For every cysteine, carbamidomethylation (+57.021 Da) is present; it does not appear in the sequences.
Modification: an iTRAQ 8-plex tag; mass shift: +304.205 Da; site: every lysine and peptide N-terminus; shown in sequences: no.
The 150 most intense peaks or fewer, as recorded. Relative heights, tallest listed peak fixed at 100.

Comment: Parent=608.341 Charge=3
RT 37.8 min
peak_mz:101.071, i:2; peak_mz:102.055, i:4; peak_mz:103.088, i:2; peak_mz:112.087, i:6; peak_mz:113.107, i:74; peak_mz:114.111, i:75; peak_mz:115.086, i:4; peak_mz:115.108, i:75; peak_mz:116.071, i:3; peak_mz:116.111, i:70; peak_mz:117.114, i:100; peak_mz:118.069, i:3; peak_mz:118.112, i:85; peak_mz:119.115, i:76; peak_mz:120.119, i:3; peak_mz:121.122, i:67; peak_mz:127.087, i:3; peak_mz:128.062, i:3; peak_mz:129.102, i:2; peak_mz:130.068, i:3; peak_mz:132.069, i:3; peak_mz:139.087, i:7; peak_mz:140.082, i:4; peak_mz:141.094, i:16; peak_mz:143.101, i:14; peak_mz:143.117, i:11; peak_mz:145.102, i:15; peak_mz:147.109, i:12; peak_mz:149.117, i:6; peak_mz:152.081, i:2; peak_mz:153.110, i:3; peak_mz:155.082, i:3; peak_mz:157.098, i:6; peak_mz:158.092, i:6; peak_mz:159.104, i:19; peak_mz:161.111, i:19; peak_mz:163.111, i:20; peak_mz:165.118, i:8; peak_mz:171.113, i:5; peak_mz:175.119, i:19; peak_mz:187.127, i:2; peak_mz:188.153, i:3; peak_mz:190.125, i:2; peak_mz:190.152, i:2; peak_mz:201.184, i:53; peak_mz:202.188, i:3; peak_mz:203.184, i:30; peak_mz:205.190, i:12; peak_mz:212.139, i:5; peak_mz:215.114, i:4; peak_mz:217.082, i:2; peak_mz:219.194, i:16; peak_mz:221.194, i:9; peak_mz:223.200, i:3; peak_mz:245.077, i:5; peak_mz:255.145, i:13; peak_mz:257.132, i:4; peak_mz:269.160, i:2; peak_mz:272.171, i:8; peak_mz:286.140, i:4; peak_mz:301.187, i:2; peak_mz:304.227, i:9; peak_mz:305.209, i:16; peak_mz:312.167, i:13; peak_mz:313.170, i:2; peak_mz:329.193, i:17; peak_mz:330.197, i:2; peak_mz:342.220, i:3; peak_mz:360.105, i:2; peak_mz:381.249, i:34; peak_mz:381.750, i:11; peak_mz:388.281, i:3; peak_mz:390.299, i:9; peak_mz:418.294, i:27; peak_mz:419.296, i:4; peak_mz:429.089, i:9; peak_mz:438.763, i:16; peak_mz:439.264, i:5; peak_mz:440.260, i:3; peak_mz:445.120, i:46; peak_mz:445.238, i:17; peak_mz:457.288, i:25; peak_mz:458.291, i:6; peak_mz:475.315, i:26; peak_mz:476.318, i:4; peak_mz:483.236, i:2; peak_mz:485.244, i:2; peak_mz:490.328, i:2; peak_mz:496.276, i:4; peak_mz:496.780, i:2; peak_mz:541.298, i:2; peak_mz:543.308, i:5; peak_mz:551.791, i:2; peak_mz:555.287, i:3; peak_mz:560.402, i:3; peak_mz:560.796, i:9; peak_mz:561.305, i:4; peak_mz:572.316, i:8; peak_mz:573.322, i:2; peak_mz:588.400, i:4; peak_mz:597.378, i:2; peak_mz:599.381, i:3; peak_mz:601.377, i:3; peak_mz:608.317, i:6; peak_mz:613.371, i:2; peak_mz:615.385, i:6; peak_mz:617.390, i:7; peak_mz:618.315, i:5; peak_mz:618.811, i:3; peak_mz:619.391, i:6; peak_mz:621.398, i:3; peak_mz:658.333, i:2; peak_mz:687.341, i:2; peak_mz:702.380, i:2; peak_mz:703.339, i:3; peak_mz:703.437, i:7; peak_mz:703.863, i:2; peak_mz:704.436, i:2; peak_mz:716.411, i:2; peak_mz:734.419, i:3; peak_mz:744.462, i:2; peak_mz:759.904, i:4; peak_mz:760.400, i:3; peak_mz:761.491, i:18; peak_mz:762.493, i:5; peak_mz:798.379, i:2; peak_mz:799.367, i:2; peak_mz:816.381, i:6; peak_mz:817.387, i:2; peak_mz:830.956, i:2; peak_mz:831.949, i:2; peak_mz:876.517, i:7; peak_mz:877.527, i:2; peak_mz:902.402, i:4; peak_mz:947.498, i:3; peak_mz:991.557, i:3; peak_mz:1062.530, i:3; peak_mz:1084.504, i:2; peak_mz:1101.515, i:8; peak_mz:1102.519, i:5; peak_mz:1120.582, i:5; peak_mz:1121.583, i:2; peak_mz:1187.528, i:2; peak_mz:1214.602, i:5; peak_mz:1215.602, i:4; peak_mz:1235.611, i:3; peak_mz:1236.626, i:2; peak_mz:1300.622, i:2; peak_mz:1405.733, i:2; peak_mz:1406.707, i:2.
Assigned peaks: y1 +R 175.119, y2 +P 272.171, y3 +G 329.193, y4 +K 761.491, y4(2+) 381.249, y5 +D 876.517, y5(2+) 438.763, y6 +D 991.557, y6(2+) 496.276, y7 +E 1120.582, y7(2+) 560.796, y8 +D 1235.611, y8(2+) 618.315, y10 +GI 1405.733, b1 +I 418.294, b2 +G 475.315, b3 +I 588.400, b4 +D 703.437, b6 +ED 947.498, b7 +D 1062.530, y1-NH3 158.092, y2-NH3 255.145, y3-NH3 312.167, y4-NH3 744.462, y7-H2O(2+) 551.791, a1 390.299, a3 560.402, internal-GID 286.140, internal-DED 360.105, Imm-E 102.055, Imm-R-NH3 112.087, tag ion 305.209, reporter 113.107, reporter 114.111, reporter 115.108, reporter 116.111, reporter 117.114, reporter 118.112, reporter 119.115, reporter 120.119, reporter 121.122, y3-NH3+i 313.170, y3+i 330.197, y4(2+)+i 381.750, b1+i 419.296, y5(2+)+i 439.264, b2+i 476.318, y6(2+)+i 496.780, y7(2+)+i 561.305, y8(2+)+i 618.811, b4+i 704.436, y4+i 762.493, y5+i 877.527, y7+i 1121.583, y8+i 1236.626
Call: IGIDEDDKGPR
Assignment confidence: near certain
Next best: -
Modified residues: only the fixed ones | Formula: C64[13C]14H131N21[15N]2O26 | Matched intensity: 61% | Bond coverage: 10 of 10 | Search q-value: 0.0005 | Measured neutral mass: 1822.001 Da | Residues whose order the peaks leave open: none

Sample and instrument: This sample is of Rattus rattus origin. Proteins digested, iTRAQ 8-plex labelled, pooled, fractionated by liquid chromatography (fractions each run separately), analysed by LC-MS/MS on LTQ Orbitrap Velos. Sample conditions: material: INS-1E insulinoma cells; strain: INS-1E. Peptides were generated by digestion with trypsin. Instrument: LTQ Orbitrap Velos, HCD.